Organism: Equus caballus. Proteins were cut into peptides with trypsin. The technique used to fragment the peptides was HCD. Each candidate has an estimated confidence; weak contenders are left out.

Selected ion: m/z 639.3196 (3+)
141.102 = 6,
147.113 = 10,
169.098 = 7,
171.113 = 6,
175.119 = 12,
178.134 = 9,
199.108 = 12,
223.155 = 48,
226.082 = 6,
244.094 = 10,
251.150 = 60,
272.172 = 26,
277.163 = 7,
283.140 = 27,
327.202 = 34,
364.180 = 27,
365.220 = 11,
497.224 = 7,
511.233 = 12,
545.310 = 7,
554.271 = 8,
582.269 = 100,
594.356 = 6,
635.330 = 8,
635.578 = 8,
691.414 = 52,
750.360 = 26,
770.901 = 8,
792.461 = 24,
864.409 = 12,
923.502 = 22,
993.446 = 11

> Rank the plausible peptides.
1) HLMEAPANEMTPTKFAK | very strong

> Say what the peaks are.
y1 (147.11), y3 (365.22), y5 (594.36), y6 (691.41), y7 (792.46), y8 (923.50), b2 (251.15), b4 (511.23), b5 (582.27), b7 (750.36), b8 (864.41), b9 (993.45), b9++ (497.22), b3-H2O (364.18), a2 (223.16), int AP-CO (141.10), int AP (169.10), int TP-CO (171.11), int TP (199.11), int NE-H2O (226.08), int NE (244.09), int PAN (283.14), int PTK (327.20), int PTKFA (545.31)

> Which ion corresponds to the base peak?
The ion at m/z 582.269 is b5, corresponding to the first 5 residues (HLMEA), charge 1+.

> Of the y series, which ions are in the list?
y1, y3, y5, y6, y7 and y8.

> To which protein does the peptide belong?
Cytosol aminopeptidase (LAP3, A0A3Q2HRL1), residues 227 to 243 (not unique: other genes encoding it, 1).

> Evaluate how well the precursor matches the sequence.
The error is +2.0 ppm relative to the theoretical m/z of 639.3183.